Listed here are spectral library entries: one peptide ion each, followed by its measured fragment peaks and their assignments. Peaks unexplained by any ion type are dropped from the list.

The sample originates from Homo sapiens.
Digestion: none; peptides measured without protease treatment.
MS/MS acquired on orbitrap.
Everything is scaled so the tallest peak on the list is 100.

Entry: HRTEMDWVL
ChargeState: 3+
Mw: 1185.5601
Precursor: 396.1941
mass: [86.097,104.053,132.102,139.075,159.091,277.141,294.167,378.191,524.257,655.297,770.323,928.409,938.394,956.402]
ab: [32.86,2.06,25.22,1.63,22.57,1.44,1.28,3.40,4.94,3.17,100.00,27.83,2.92,27.25]
assignment: ["immonium L/I","immonium M","y1","b2-NH3²⁺","immonium W","b2-NH3","b2","b3-NH3","b4","b5","b6","a7","b7-H2O","b7"]
Conf.: high, 99%